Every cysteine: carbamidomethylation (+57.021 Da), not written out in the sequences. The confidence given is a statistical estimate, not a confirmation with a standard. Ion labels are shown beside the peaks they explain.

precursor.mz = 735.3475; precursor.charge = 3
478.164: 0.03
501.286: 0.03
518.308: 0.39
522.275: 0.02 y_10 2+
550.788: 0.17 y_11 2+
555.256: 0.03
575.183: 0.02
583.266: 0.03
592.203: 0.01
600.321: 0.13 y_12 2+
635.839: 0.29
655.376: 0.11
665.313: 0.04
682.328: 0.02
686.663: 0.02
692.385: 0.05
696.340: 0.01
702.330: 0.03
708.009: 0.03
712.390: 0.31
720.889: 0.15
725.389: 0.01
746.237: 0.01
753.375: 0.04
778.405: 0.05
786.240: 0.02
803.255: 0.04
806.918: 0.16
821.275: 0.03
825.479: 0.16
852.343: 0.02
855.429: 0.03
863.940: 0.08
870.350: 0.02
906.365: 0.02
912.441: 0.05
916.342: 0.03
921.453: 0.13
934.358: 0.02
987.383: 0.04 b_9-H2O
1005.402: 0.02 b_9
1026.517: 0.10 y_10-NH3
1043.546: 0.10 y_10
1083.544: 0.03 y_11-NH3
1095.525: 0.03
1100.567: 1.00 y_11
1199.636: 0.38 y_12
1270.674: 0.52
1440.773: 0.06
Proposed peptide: DEREAM(ox)EAGVGNIAIDGSEPK
Conf.: 60%
Lower-ranked matches: anything else (prob. 40%)

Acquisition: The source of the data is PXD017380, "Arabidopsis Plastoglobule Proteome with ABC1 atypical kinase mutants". Taxonomy: Arabidopsis thaliana. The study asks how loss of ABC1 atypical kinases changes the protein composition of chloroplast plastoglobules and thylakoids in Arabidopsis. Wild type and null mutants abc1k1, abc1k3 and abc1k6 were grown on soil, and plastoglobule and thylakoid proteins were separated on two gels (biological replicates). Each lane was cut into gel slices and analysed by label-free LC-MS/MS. Recorded for this sample: strain: Col-0; time: 2.5 weeks growth; medium: soil, 16 hour photoperiod. Proteins were subjected to digestion with trypsin. Spectra from Q Exactive.